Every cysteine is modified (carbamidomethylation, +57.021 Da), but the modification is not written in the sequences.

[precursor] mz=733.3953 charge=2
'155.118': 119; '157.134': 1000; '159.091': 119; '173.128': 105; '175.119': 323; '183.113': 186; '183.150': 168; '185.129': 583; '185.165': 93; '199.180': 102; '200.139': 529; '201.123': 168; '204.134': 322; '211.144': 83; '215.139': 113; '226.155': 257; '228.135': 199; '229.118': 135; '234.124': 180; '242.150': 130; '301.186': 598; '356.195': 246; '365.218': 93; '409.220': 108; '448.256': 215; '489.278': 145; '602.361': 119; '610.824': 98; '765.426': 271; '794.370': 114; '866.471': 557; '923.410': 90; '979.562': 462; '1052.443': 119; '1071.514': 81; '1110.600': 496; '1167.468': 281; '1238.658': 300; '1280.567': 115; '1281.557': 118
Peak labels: [(175.119, "y1"), (200.139, "a2"), (228.135, "b2"), (356.195, "b3"), (489.278, "y4"), (602.361, "y5"), (610.824, "y10-H2O^2"), (765.426, "y6"), (866.471, "y7"), (979.562, "y8"), (1110.600, "y9"), (1238.658, "y10")]
Proposed sequence: NLQMLTYLNLSR (favoured) or NLQMLTYLNISR (outside chance)
The sequence fits with Ile and with Leu.
Neutral mass: 1464.776 Da

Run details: In terms of species, the sample is from Homo sapiens. Conditions of this sample: strain: HEK293T; material: cells; genotype: overexpression of GFP-USF2; treatment: GFP-Trap pull-down (bait GFP-USF2); extract: GFP-Trap eluate. Cleaved with trypsin. Recorded with HCD fragmentation (instrument: Orbitrap Exploris 240).